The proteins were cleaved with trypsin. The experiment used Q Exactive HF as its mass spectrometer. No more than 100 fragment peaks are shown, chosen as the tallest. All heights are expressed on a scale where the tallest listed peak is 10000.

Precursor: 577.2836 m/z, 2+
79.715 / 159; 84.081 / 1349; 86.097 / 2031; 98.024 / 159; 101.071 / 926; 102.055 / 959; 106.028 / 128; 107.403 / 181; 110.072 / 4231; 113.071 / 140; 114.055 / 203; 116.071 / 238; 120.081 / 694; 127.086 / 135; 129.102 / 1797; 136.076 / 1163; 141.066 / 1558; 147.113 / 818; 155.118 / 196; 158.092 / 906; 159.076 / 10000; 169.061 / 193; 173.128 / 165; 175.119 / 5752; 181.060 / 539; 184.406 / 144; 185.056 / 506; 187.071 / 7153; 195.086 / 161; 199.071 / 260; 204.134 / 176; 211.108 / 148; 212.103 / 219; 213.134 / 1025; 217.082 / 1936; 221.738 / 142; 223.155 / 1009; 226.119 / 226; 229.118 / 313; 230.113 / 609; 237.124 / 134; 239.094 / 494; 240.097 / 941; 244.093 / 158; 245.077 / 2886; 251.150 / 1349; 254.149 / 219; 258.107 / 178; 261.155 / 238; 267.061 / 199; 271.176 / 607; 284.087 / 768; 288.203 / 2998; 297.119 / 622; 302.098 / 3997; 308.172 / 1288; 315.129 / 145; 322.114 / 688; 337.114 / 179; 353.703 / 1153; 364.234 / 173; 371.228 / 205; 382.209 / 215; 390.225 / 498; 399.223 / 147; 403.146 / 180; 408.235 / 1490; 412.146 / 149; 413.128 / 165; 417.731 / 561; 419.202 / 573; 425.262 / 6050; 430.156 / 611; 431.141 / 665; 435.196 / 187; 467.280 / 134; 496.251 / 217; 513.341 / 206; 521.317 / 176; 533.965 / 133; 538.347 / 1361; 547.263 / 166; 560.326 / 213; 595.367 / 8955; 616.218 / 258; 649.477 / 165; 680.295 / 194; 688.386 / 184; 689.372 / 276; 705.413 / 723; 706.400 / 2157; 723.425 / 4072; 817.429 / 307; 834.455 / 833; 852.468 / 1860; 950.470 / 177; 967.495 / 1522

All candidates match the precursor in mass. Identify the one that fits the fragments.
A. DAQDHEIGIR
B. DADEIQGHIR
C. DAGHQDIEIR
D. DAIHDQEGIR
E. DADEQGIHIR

Answer: E

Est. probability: 99%
What each peak is:
m/z 159.076: a2
m/z 595.367: y5
m/z 187.071: b2
m/z 425.262: y3
m/z 175.119: y1
m/z 110.072: imm(H)
m/z 723.425: y6
m/z 302.098: b3
m/z 288.203: y2
m/z 245.077: int(DE)
m/z 706.400: y6-NH3
m/z 86.097: imm(L/I)
m/z 217.082: int(DE-CO)
m/z 852.468: y7
m/z 967.495: y8
m/z 408.235: y3-NH3
m/z 538.347: y4
m/z 251.150: int(IH)
m/z 308.172: int(GIH)
m/z 353.703: y6-NH3^2+
m/z 223.155: int(IH-CO)
m/z 102.055: imm(E)
m/z 240.097: int(EQ-H2O)
m/z 101.071: imm(Q)
m/z 158.092: y1-NH3
m/z 834.455: y7-H2O
m/z 284.087: b3-H2O
m/z 431.141: b4
m/z 297.119: int(EQG-H2O)
m/z 430.156: int(DEQG)
m/z 230.113: int(EQ-CO)
m/z 271.176: y2-NH3
m/z 417.731: y7-H2O^2+
m/z 616.218: b6
m/z 169.061: b2-H2O
m/z 403.146: a4
m/z 258.107: int(EQ)
m/z 950.470: y8-NH3
m/z 521.317: y4-NH3
m/z 364.234: int(IHI)
m/z 413.128: b4-H2O
m/z 315.129: int(EQG)